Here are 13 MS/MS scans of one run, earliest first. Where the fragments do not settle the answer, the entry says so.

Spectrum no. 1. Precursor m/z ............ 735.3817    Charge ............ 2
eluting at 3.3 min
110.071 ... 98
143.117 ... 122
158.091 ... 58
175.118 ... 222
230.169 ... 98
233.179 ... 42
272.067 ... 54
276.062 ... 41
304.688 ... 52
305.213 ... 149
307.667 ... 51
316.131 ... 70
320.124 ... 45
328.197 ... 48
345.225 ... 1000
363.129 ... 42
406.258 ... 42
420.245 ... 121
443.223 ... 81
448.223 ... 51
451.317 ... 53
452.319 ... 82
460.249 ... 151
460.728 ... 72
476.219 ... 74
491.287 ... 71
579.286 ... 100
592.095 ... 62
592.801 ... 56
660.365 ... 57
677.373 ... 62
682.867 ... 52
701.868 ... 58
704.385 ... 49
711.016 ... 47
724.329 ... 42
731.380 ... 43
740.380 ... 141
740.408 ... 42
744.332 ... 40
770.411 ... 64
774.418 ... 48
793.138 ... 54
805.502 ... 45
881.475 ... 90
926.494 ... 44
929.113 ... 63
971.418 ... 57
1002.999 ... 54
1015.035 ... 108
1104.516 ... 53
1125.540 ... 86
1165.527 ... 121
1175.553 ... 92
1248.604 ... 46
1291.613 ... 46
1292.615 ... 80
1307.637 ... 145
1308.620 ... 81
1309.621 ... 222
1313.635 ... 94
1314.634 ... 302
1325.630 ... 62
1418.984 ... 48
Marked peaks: 158.091 y1-17, 175.118 y1, 305.213 intact tag, 328.197 y3-17, 345.225 y3, 363.129 int. TTC(cam), 406.258 b1, 443.223 y4-17, 460.249 y4, 476.219 int. TTC(cam)L, 881.475 b5, 1125.540 b7
Possible identities:
- (tmtpro)-TTTC(cam)LEDGIR	0.70

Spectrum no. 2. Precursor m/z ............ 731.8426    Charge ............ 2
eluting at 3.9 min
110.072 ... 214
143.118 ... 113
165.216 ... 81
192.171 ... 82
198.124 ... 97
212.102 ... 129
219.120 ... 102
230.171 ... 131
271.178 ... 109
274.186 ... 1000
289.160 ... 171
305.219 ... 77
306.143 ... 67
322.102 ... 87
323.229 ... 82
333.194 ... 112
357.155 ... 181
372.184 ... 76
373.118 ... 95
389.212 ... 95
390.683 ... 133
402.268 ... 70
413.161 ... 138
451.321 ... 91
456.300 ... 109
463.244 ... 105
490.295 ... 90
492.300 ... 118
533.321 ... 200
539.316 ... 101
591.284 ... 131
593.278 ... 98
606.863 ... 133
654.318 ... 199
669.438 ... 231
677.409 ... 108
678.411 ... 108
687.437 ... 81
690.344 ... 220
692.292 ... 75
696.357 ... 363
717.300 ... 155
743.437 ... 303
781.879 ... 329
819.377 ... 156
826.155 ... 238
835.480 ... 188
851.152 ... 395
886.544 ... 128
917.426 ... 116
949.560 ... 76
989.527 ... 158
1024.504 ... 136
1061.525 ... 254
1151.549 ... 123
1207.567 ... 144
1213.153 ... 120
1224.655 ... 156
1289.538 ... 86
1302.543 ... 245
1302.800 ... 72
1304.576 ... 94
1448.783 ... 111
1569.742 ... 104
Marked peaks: 274.186 y2, 372.184 y3-17, 389.212 y3, 539.316 b2, 591.284 y5
Possible identities:
- (tmtpro)-SFSMDSDDVR	0.55

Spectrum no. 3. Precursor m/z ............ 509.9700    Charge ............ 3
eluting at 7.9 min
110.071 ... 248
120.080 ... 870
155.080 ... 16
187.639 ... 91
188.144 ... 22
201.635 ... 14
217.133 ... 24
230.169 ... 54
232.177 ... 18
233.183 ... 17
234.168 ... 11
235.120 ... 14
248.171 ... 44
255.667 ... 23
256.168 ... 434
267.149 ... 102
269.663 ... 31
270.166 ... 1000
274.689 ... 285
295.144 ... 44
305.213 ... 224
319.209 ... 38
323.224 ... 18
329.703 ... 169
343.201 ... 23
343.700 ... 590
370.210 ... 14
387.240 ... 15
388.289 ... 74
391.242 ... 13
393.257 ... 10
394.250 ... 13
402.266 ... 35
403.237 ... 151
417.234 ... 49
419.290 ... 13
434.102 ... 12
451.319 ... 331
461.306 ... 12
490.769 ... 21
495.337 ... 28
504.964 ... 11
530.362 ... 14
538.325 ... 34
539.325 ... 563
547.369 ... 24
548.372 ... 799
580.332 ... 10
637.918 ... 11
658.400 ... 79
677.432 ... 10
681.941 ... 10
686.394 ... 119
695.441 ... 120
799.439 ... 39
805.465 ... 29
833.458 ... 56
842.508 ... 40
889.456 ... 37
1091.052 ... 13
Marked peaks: 110.071 imm. H, 120.080 imm. F, 267.149 int. FF-28, 270.166 b2^2+, 274.689 y2^2+, 295.144 int. FF, 305.213 intact tag, 343.700 b3^2+, 402.266 b1, 417.234 b4^2+, 451.319 y1, 490.769 b5^2+, 530.362 y2-18, 539.325 b2, 548.372 y2, 658.400 a3, 677.432 y3-18, 686.394 b3, 695.441 y3, 805.465 a4, 833.458 b4, 842.508 y4
Possible identities:
- (tmtpro)-PHFFFPK(tmtpro)	0.75

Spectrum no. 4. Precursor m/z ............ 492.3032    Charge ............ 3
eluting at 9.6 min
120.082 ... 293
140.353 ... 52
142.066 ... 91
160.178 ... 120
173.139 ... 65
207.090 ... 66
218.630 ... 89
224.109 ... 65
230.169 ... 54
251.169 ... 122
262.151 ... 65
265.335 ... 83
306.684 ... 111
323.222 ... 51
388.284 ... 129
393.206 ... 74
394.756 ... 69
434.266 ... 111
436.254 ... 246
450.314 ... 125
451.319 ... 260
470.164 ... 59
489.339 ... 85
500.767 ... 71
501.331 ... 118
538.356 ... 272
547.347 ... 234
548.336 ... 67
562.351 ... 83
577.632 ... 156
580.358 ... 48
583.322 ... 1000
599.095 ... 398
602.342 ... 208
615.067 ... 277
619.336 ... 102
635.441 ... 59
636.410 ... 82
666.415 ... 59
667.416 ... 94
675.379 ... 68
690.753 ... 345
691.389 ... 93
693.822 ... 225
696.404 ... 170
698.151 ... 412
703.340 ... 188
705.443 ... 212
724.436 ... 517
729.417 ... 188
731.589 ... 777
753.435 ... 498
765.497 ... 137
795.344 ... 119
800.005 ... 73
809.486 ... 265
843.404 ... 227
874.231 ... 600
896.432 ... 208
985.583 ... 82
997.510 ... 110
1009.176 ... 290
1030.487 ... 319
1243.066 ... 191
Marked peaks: 120.082 imm. F, 436.254 b1, 451.319 y1, 538.356 y2, 583.322 b2, 666.415 y3, 696.404 b3, 809.486 b4
Possible identities:
- (tmtpro)-MFLIQSK(tmtpro)	0.70
- (tmtpro)-MFILQSK(tmtpro)	0.15
I/L variants: identical fragment masses.

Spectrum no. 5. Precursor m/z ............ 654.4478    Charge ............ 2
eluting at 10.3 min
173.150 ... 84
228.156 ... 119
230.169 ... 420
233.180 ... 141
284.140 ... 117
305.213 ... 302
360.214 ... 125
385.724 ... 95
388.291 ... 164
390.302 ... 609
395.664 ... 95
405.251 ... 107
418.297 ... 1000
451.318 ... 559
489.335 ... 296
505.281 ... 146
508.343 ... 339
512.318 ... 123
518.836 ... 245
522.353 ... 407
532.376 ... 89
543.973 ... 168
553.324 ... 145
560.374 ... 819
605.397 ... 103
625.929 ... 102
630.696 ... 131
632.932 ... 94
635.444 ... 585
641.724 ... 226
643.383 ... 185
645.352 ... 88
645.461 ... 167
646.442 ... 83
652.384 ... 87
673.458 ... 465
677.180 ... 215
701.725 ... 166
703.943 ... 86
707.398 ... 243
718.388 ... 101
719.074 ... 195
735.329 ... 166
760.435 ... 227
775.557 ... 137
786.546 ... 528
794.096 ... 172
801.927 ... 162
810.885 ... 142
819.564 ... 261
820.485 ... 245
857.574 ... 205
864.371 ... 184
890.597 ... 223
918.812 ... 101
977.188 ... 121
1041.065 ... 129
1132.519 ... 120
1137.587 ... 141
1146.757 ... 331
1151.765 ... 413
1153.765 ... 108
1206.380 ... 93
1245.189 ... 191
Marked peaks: 305.213 intact tag, 390.302 a1, 418.297 b1, 451.318 y1, 489.335 b2, 522.353 y2, 532.376 a3, 560.374 b3, 635.444 y3, 645.461 a4, 673.458 b4, 786.546 b5, 819.564 y5, 857.574 b6, 890.597 y6
Possible identities:
- (tmtpro)-LAAILAK(tmtpro)	0.80

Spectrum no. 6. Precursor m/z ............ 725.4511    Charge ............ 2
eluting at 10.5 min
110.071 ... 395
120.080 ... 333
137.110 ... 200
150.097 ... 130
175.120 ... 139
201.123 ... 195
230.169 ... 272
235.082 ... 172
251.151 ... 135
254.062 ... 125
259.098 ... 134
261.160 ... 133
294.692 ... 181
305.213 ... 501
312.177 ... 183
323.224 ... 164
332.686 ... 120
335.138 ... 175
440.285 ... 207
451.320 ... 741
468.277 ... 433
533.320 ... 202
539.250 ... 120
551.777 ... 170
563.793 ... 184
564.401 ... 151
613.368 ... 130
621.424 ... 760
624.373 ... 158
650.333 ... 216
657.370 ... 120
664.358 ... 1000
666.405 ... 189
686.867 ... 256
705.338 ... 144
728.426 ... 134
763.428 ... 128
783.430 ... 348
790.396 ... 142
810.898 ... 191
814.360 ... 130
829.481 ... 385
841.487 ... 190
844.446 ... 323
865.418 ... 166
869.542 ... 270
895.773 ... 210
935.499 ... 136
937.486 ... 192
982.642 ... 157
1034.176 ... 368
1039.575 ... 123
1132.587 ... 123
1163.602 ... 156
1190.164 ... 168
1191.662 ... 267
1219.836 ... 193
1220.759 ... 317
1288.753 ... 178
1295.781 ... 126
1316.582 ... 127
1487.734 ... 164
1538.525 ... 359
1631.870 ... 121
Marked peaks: 120.080 imm. F, 305.213 intact tag, 440.285 a1, 451.320 y1, 468.277 b1, 564.401 y2, 621.424 y3, 728.426 b3, 829.481 b4, 869.542 y5, 982.642 y6
Possible identities:
- (tmtpro)-YLFTGLK(tmtpro)	0.75

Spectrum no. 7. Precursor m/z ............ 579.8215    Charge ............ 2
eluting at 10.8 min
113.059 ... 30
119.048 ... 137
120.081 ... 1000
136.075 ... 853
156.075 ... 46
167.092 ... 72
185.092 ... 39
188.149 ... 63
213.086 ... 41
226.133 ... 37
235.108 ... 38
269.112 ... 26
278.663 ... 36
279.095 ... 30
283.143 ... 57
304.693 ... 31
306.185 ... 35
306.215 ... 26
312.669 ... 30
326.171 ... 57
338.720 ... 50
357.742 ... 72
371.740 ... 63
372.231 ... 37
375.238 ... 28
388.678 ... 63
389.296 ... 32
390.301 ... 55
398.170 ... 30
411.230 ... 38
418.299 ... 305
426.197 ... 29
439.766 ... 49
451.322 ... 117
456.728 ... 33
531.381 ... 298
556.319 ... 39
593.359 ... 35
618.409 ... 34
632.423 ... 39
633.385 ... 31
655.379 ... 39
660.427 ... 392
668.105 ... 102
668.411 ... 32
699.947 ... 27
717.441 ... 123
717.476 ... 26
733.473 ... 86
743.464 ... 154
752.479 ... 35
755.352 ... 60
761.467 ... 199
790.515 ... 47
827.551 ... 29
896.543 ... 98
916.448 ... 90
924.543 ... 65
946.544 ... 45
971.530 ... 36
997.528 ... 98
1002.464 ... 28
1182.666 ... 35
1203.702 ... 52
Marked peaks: nothing assigned
Possible identities: no confident match

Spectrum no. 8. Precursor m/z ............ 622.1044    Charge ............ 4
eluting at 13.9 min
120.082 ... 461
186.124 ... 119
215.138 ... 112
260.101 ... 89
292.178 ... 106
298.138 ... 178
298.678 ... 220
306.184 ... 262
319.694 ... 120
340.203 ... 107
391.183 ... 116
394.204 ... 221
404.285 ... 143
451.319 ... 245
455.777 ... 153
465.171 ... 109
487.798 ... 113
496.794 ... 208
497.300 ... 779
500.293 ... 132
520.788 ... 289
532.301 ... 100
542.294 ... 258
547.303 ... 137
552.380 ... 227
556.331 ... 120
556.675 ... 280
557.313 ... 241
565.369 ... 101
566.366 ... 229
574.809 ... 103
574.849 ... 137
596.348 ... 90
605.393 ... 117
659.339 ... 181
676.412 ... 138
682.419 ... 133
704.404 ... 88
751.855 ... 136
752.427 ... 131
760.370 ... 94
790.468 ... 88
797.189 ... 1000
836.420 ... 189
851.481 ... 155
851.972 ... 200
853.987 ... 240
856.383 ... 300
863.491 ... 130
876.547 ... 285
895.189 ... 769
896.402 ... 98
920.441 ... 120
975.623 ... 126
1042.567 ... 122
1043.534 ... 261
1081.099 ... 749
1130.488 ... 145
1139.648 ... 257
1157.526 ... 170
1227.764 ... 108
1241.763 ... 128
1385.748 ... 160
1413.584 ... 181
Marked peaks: nothing assigned
Possible identities: no peptide assigned

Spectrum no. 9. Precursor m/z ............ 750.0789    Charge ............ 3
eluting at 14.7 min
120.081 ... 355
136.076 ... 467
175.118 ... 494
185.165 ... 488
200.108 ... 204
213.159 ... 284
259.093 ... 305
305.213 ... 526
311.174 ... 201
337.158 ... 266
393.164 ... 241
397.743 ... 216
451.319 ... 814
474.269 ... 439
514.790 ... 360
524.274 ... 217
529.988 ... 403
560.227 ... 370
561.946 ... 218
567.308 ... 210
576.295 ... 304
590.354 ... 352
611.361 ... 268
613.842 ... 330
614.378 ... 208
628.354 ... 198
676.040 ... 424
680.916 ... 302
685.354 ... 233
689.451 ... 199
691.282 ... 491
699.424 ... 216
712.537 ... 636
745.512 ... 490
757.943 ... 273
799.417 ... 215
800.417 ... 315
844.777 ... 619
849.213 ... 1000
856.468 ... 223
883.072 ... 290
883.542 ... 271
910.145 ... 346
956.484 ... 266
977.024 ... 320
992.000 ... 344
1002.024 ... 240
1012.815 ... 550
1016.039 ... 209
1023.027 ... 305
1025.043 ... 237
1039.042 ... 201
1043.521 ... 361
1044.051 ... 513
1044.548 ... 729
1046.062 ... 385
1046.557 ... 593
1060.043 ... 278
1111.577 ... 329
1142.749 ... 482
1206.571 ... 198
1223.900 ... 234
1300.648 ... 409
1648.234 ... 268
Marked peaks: nothing assigned
Possible identities: none found

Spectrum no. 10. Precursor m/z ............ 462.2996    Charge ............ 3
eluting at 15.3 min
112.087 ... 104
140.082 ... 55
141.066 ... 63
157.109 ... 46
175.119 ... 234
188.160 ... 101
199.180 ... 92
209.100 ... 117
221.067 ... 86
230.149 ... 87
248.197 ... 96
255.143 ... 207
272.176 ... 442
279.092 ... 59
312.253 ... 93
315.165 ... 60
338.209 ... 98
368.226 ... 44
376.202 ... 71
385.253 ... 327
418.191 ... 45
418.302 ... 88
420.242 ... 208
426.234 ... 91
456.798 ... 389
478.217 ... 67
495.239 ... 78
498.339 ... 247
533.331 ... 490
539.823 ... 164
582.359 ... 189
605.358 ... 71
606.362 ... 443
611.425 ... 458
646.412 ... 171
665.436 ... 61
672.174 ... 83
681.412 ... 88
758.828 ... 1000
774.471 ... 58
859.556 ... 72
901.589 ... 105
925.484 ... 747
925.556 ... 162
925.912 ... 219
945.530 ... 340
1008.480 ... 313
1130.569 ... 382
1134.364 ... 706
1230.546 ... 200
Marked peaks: 112.087 imm. R-17, 157.109 y1-18, 175.119 y1, 255.143 y2-17, 272.176 y2, 368.226 y3-17, 385.253 y3, 418.302 b1, 498.339 y4
Possible identities:
- (tmtpro)-LVIEAGLIPR	0.65

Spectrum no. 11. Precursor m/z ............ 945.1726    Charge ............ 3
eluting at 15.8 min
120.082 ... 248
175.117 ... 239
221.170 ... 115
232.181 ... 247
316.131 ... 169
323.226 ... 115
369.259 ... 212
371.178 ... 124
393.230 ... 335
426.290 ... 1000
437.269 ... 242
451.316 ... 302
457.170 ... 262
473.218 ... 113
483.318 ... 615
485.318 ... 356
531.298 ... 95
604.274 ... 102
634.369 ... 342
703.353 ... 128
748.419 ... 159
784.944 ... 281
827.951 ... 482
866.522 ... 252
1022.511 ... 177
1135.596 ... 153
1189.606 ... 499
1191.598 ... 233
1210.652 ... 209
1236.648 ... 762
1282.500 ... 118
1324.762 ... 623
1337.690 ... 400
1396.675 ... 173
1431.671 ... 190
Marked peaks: 120.082 imm. F, 175.117 y1, 369.259 b1^2+, 426.290 b2^2+, 1022.511 y8, 1135.596 y9, 1236.648 y10, 1324.762 b6, 1396.675 y11
Possible identities:
- (tmtpro)-K(tmtpro)NPNFDIC(cam)TLFMEVMLPR	0.90
Theoretical neutral mass: 2832.4986 Da

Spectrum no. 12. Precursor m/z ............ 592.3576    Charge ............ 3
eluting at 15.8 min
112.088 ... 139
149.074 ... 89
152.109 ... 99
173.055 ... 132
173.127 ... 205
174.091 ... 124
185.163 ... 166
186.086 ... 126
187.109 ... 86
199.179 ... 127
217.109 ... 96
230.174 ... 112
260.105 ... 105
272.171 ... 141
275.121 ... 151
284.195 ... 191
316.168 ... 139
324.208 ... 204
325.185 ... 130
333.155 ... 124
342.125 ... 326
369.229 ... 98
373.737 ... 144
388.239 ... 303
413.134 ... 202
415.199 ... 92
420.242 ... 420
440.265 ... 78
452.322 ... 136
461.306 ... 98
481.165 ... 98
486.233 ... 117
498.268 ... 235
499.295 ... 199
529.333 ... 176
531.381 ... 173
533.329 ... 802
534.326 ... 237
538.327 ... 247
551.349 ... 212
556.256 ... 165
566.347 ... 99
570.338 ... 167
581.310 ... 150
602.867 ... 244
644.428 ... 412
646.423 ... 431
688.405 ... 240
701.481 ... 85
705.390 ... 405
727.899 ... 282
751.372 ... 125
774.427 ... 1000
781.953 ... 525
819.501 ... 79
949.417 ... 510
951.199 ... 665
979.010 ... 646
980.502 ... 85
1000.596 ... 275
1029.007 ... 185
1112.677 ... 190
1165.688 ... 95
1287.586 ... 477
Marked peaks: nothing assigned
Possible identities: unknown

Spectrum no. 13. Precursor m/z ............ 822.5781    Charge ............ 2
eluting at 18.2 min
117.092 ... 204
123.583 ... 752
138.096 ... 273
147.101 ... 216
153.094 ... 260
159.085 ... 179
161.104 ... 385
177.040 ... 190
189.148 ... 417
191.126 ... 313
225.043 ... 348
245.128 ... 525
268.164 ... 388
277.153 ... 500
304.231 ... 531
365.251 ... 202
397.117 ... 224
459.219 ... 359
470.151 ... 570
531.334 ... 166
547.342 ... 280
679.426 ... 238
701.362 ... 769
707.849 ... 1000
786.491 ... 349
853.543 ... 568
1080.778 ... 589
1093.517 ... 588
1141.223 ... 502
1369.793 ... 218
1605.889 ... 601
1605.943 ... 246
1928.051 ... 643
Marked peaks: nothing assigned
Possible identities: no peptide assigned

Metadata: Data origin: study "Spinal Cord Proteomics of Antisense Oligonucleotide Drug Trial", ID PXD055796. The origin of the sample is Homo sapiens. Proteolysis was carried out with trypsin. Which instrument and fragmentation? Orbitrap Astral and HCD.